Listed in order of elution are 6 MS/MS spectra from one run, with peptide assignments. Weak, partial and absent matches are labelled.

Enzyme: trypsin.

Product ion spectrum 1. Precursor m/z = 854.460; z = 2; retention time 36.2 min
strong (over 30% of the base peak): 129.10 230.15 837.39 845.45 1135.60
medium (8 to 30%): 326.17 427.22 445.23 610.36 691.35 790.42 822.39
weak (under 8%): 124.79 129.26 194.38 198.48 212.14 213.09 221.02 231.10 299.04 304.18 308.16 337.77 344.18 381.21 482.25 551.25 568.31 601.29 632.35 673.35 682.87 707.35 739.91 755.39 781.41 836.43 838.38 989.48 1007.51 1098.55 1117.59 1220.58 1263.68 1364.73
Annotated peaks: 1135.60 (y10+); 230.15 (internal TK); 129.10 (y1-H2O+); 845.45 (p-H2O++); 427.22 (b4-H2O+); 610.36 (y5+); 445.23 (b4+); 326.17 (b3-H2O+); 344.18 (b3+); 1263.68 (y11+); 632.35 (y11++); 682.87 (y12++); 1117.59 (y10-H2O+); 381.21 (y3+); 1364.73 (y12+); 231.10 (b2+); 781.41 (b14++); 213.09 (b2-H2O+); 1098.55 (b10+); 568.31 (y10++); 212.14 (internal TK-H2O)
Top candidate: ETITKPVDVDSK(me)YAK
Match probability: 0.85
Other possibilities: n/a
Molecular formula: C76H126N18O26; Observed mass: 1706.905 Da

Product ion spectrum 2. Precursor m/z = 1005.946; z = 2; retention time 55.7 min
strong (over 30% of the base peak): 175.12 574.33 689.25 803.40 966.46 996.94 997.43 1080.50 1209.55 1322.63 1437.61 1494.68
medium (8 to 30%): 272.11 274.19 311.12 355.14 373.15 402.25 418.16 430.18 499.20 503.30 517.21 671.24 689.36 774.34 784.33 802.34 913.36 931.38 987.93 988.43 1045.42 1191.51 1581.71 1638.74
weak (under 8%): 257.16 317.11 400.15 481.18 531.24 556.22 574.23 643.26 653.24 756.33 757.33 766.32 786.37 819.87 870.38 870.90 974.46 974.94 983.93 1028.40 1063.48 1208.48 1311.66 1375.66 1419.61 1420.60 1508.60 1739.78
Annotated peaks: 1209.55 (y10+); 1080.50 (y9+); 997.43 (p-NH3++); 574.33 (y5+); 1322.63 (y11+); 803.40 (y7+); 689.25 (b7+); 966.46 (y8+); 1494.68 (y13+); 175.12 (y1+); 996.94 (p-H2O++); 503.30 (y4+); 931.38 (b9+); 802.34 (b8+); 402.25 (y3+); 689.36 (y6+); 274.19 (y2+); 671.24 (b7-H2O+); 774.34 (a8+); 499.20 (b5-H2O+); 1638.74 (y15+); 1045.42 (b10+); 1581.71 (y14+); 430.18 (b4+); 784.33 (b8-H2O+); 272.11 (b2+); 373.15 (b3+); 355.14 (b3-H2O+); 517.21 (b5+); 913.36 (b9-H2O+); 1063.48 (y9-NH3+); 1739.78 (y16+); 1208.48 (b11+); 870.38 (y16++); 574.23 (b6+); 556.22 (b6-H2O+); 819.87 (y15++); 317.11 (internal GSGD); 1028.40 (b10-NH3+); 786.37 (y7-NH3+); 257.16 (y2-NH3+); 1508.60 (b14+)
Top candidate: C(pyrocam)KTGSGDIENYNDATQVR
Match probability: 0.75
Other possibilities: n/a
Observed mass: 2009.877 Da

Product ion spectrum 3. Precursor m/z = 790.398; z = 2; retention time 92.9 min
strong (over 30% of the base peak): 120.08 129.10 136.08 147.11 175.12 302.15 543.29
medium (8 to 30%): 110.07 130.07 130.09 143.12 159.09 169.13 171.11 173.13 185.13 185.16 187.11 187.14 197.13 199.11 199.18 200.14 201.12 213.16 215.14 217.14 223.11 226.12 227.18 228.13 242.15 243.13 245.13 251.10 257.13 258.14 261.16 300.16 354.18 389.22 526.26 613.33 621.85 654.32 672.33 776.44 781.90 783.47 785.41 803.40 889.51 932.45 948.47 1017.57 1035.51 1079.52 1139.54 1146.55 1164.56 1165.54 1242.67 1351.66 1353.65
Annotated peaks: 543.29 (y5+); 129.10 (y1-H2O+); 136.08 (imm Y); 302.15 (b3+); 147.11 (y1+); 1035.51 (y9+); 171.11 (b2+); 1164.56 (y10+); 672.33 (y6+); 143.12 (a2+); 785.41 (y7+); 130.09 (y1-NH3+); 654.32 (y6-H2O+); 258.14 (y2-NH3+); 389.22 (y3+); 948.47 (y8+)
Top candidate: GLMIESYIEPGNQK via the M+1 peak
Match probability: 0.99
Other possibilities: n/a
Molecular formula: C69H111N17O23S; Observed mass: 1578.781 Da (M+1 peak)

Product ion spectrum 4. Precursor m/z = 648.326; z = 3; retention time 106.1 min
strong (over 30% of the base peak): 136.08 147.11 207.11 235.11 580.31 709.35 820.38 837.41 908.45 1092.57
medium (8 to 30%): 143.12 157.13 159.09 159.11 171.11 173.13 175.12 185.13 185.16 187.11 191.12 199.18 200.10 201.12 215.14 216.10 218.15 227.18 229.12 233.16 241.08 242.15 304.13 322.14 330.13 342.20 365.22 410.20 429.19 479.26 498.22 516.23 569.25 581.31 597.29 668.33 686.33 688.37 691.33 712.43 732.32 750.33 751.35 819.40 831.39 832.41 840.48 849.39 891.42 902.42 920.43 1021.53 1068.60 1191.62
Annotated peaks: 136.08 (imm Y); 207.11 (a2+); 908.45 (y8+); 837.41 (y7+); 709.35 (y6+); 820.38 (y7-NH3+); 580.31 (y5+); 235.11 (b2+); 1092.57 (y10+); 147.11 (y1+); 1021.53 (y9+); 157.13 (internal AL-CO); 201.12 (y2-NH3+); 185.13 (internal AL); 229.12 (internal VE); 218.15 (y2+); 849.39 (b8+); 750.33 (b7+); 831.39 (b8-H2O+); 330.13 (internal EEA); 920.43 (b9+); 200.10 (internal AQ); 410.20 (y7-H2O++); 304.13 (b3-H2O+); 187.11 (internal SV); 479.26 (y4+); 365.22 (y3+); 732.32 (b7-H2O+); 902.42 (b9-H2O+); 159.11 (internal SV-CO); 171.11 (internal AV); 891.42 (y8-NH3+); 242.15 (internal AVA); 691.33 (y6-H2O+); 819.40 (y7-H2O+); 322.14 (b3+); 143.12 (internal AV-CO); 216.10 (internal TN); 1191.62 (y11+)
Top candidate: AYSVEEAVALAQETNFAK via the M+2 peak
Match probability: 0.99
Other possibilities: n/a
Molecular formula: C86H133N21O30; Observed mass: 1941.956 Da (M+2 peak)

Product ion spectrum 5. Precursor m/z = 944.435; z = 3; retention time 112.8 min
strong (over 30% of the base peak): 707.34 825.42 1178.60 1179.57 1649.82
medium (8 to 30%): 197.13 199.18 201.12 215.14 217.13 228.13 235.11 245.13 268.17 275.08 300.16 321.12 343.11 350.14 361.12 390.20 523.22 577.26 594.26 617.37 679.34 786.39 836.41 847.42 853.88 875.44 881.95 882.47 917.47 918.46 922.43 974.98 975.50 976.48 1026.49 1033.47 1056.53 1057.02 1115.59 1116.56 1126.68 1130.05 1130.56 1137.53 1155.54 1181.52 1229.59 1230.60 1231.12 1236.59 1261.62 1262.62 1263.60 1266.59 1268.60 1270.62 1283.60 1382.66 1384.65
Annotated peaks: 1649.82 (y14+); 825.42 (y14++); 1178.60 (y20++); 707.34 (internal PFYDAL); 343.11 (b3-H2O+); 1382.66 (y11+); 1056.53 (y18++); 523.22 (internal N(deam)PFY); 594.26 (internal PFYDA); 1283.60 (y10+); 974.98 (y17++); 917.47 (y16++); 361.12 (b3+); 617.37 (y5+); 1130.56 (y19++ isotope); 1026.49 (y8+); 1155.54 (y9+); 268.17 (internal PAV); 350.14 (internal YDA); 1266.59 (y10-NH3+); 881.95 (y15++); 300.16 (internal DAL); 1130.05 (y19++); 390.20 (y3+); 1137.53 (y9-H2O+)
Top candidate: EAC(cam)N(deam)PFYDALPAVVQEYMDKVNEK
Match probability: 0.75
Other possibilities: EAC(cam)NPFYDALPAVVQEYMDKVNEK via the M+1 peak - 0.15
The extra dalton could be deamidation or an isotope peak.
Observed mass: 2830.283 Da

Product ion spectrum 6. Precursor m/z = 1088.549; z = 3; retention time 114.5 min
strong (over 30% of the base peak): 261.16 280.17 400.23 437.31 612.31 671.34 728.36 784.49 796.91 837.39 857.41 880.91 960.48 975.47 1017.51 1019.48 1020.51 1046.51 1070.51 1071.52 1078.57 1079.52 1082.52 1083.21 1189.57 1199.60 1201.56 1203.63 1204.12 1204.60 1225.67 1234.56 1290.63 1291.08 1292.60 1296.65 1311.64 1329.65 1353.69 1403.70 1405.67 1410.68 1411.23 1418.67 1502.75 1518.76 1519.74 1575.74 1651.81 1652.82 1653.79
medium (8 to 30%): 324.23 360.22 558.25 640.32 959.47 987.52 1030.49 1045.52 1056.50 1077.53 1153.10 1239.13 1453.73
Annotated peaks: 1290.63 (y12+); 261.16 (y2+); 1203.63 (y21++); 1403.70 (y13+); 1296.65 (y23++); 1189.57 (y11+); 1502.75 (y14+); 1082.52 (p-NH3+++); 671.34 (b6+); 1329.65 (b12-H2O+); 1410.68 (y25++); 857.41 (b8+); 1071.52 (b10+); 1239.13 (y22++); 987.52 (y9+); 558.25 (b5+); 1153.10 (y20++); 360.22 (y3+)
Top candidate: ADQKDIDATLEFLNWVITSDDGRDAIVNK via the M+1 peak
Match probability: 0.99
Other possibilities: n/a
Molecular formula: C142H224N38O50; Observed mass: 3262.625 Da (M+1 peak)